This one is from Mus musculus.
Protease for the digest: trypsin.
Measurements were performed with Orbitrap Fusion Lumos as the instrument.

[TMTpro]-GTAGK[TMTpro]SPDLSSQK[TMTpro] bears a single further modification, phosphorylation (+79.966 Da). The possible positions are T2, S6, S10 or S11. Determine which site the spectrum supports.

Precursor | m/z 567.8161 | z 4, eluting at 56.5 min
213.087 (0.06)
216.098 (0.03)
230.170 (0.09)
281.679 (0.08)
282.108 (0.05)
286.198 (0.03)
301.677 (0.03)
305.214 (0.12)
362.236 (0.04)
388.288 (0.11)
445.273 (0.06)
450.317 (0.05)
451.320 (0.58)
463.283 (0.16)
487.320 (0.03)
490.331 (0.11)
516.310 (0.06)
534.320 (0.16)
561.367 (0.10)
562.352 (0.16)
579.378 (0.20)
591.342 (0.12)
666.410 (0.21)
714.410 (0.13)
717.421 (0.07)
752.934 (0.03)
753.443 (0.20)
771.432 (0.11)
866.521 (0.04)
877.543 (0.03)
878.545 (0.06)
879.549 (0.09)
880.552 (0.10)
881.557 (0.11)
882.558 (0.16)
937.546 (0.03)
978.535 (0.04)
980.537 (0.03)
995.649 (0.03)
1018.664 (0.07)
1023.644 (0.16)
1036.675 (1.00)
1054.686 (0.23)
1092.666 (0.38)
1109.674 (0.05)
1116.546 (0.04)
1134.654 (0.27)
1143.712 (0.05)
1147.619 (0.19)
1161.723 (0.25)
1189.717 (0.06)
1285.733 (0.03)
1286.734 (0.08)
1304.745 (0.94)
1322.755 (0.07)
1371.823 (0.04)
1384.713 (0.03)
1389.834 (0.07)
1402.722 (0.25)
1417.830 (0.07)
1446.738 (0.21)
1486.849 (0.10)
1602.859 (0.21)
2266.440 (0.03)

The site is S6, that is, [TMTpro]-GTAGK[TMTpro]S[Phospho]PDLSSQK[TMTpro]. Fits S6, not T2: b2 at 463.283, b3 at 534.320 and b5 at 1023.644. y4 at 753.443, y5 at 866.521 and b8 at 1402.722 can be explained by S6 but not by S10. y3 at 666.410, y4 at 753.443 and b8 at 1402.722 can be explained by S6 but not by S11.

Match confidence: almost certain, 99%
Labelled peaks: [(213.087, "internal-PD"), (216.098, "internal-SQ"), (281.679, "y2-NH3²⁺"), (305.214, "tag ion"), (362.236, "b1"), (445.273, "b2-H2O"), (451.320, "y1"), (463.283, "b2"), (490.331, "internal-GK[TMTpro]"), (516.310, "b3-H2O"), (534.320, "b3"), (561.367, "y2-H2O"), (562.352, "y2-NH3"), (579.378, "y2"), (591.342, "b4"), (666.410, "y3"), (752.934, "b10-H3PO4²⁺"), (753.443, "y4"), (866.521, "y5"), (995.649, "a5"), (1023.644, "b5"), (1092.666, "b6-H3PO4"), (1147.619, "y8-H3PO4"), (1189.717, "b7-H3PO4"), (1304.745, "b8-H3PO4"), (1384.713, "b8-H2O"), (1402.722, "b8"), (1417.830, "b9-H3PO4")]